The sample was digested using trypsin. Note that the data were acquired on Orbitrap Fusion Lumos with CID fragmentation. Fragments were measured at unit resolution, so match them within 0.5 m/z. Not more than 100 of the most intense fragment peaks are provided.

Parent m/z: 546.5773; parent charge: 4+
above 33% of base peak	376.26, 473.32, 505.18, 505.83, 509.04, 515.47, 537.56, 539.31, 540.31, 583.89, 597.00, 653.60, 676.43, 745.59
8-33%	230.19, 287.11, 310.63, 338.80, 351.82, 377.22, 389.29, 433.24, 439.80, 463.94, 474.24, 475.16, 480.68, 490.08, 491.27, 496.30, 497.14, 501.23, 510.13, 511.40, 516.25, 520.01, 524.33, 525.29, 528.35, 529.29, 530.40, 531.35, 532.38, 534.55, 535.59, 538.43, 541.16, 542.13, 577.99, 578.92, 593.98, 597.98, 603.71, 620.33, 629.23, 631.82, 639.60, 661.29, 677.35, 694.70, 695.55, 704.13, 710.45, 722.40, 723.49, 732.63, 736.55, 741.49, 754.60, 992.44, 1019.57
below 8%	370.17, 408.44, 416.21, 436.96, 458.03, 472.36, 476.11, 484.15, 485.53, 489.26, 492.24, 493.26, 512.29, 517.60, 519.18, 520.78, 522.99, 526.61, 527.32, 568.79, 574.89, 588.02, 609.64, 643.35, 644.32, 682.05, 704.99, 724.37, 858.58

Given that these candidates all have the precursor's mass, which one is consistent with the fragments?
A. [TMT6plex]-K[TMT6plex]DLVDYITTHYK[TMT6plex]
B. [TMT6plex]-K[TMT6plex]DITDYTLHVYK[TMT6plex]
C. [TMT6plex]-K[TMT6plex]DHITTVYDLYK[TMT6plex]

A - [TMT6plex]-K[TMT6plex]DLVDYITTHYK[TMT6plex].

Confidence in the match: 0.99
Interpreted peaks: 351.82 [b(2)²⁺], 376.26 [y(1)], 377.22 [y(1) 13C], 408.44 [b(3)²⁺], 458.03 [b(4)²⁺], 496.30 [y(6)²⁺], 515.47 [b(5)²⁺], 539.31 [y(2)], 577.99 [y(7)²⁺], 597.00 [b(6)²⁺], 653.60 [b(7)²⁺], 676.43 [y(3)], 677.35 [y(3) 13C], 704.13 [b(8)²⁺], 741.49 [y(10)²⁺], 745.59 [b(9)-H2O²⁺], 754.60 [b(9)²⁺]